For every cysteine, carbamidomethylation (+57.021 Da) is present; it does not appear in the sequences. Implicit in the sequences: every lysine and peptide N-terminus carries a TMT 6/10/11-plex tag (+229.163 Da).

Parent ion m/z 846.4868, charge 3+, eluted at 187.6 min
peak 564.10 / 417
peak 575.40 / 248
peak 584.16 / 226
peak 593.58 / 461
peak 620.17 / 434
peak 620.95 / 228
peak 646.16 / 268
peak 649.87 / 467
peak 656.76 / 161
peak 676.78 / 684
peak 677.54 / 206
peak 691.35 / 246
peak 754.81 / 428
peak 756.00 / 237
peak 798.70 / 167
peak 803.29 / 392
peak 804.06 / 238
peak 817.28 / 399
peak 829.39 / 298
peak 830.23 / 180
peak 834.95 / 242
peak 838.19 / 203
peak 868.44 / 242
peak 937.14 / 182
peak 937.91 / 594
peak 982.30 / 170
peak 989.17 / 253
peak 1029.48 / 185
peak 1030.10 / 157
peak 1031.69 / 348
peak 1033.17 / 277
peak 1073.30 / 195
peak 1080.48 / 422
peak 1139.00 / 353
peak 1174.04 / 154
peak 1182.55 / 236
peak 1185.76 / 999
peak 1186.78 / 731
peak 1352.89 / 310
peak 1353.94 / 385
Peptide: VPTEFPEPLLPVETLATLVSR (prob. 0.90)
Mods: only the fixed ones
Elemental formula: C115[13C]4H194N25[15N]O34
Calculated mass: 2536.4355 Da
Mass error: +1.2 ppm
Cleavages seen: 8 of 20
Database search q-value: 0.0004
Taxon: Paratrimastix pyriformis
Precursor neutral mass: 2536.439 Da
Fragment ions: y5 (575.40), y6 (646.16), y11 (1185.76), y11(2+) (593.58), y12(2+) (649.87), y14(2+) (754.81), y16(2+) (868.44), b5 (803.29), b7 (1029.48), b10 (1352.89), b10(2+) (676.78), b16(2+) (982.30), b19(2+) (1139.00), b20(2+) (1182.55), y11 M+1 (1186.78)

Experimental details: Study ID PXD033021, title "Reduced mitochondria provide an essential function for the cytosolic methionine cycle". The sample was sourced from Paratrimastix pyriformis. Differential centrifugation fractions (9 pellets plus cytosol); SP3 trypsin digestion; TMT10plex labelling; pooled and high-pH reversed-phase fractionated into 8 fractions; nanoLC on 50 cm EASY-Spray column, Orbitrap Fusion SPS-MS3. The sample: material: cells; tmt channels: differential centrifugation subcellular fractions (LOPIT). The digesting enzyme was trypsin. Fragment spectra were generated by CID and measured on Orbitrap Fusion. Low-resolution MS/MS; allow 0.5 m/z on fragment masses.